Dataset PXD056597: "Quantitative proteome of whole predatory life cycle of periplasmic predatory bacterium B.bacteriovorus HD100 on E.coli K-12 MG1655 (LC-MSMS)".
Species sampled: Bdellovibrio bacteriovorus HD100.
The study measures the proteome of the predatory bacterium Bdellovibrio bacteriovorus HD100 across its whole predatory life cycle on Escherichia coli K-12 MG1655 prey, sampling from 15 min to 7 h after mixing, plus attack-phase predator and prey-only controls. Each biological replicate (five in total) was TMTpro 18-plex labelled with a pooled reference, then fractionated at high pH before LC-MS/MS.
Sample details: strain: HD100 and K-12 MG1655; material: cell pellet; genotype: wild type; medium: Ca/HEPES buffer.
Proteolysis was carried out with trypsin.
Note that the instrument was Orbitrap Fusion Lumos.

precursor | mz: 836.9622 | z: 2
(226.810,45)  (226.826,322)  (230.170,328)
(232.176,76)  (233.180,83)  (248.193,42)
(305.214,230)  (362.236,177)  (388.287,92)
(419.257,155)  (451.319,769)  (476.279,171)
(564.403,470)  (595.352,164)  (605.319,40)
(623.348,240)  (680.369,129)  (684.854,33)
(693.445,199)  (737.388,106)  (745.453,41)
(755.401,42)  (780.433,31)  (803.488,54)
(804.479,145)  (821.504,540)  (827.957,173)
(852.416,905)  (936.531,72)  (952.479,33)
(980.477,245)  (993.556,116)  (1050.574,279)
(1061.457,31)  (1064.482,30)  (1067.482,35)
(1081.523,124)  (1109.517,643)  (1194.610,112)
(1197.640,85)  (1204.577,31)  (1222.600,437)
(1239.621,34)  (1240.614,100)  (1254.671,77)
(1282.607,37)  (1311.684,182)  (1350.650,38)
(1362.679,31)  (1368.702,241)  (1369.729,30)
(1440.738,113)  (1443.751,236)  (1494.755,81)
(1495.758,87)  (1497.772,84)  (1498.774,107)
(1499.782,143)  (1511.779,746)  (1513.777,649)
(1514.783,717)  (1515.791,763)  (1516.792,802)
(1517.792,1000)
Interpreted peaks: 852.416 (b7+), 451.319 (y1+), 1109.517 (b9+), 821.504 (y4+), 564.403 (y2+), 1222.600 (b10+), 1050.574 (y7+), 980.477 (b8+), 623.348 (b4+), 305.214 (cleaved tag), 693.445 (y3+), 1311.684 (y10+), 362.236 (b1+), 827.957 (p-H2O++), 476.279 (b3+), 595.352 (a4+), 419.257 (b2+), 804.479 (y4-NH3+), 680.369 (b5+), 1081.523 (a9+), 993.556 (y6+), 1194.610 (a10+), 737.388 (b6+), 1197.640 (y8+), 1254.671 (y9+), 936.531 (y5+), 803.488 (y4-H2O+), 952.479 (a8+)
Putative peptide: [TMTpro]-GGGFGGDQELK[TMTpro]
Assignment confidence: confident
Modifications: a TMTpro tag on the N-terminus and a TMTpro tag on K11
Error: +1.3 ppm
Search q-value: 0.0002
Protein: Putative methylmalonyl-CoA decarboxylase, gamma-subunit (Bd3862, Q6MGR2)
Position in protein: 98-108
Species: Bdellovibrio bacteriovorus
Stretches of unproven order: none